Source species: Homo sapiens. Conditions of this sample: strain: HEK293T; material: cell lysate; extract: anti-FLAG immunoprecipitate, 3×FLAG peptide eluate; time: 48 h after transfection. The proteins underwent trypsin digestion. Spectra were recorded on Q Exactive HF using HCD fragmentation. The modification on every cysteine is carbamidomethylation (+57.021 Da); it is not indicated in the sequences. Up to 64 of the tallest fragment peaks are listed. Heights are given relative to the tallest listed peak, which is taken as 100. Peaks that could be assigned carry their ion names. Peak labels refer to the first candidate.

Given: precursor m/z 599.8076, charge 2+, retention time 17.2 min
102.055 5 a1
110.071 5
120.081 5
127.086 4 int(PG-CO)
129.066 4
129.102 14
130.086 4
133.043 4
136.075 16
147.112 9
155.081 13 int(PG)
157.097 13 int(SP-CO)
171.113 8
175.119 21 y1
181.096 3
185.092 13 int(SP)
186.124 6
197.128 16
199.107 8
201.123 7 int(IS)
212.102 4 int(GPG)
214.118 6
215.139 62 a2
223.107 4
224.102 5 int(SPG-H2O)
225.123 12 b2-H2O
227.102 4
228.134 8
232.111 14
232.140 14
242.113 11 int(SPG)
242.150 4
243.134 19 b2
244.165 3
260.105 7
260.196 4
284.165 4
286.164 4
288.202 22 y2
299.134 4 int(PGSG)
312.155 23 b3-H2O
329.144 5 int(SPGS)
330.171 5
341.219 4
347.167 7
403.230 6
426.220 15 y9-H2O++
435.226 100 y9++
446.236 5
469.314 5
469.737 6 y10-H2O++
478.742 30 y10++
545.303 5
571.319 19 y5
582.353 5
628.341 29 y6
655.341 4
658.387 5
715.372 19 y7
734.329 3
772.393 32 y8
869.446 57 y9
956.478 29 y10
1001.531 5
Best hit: EISPGSGPGEIR
Reliability: firm, 99%
Close rivals: none in contention
Modifications: none
Formula: C50H83N15O19
Theoretical neutral mass: 1197.5990 Da
Share of listed intensity explained: 71%
Backbone bonds with an ion: 8 of 11
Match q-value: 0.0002
Protein match: Band 4.1-like protein 2 (EPB41L2, O43491)
Protein positions: 713-724
Protein's organism: Homo sapiens
Precursor neutral mass: 1197.601 Da
Order taken from the database: E1-I2, P8-E10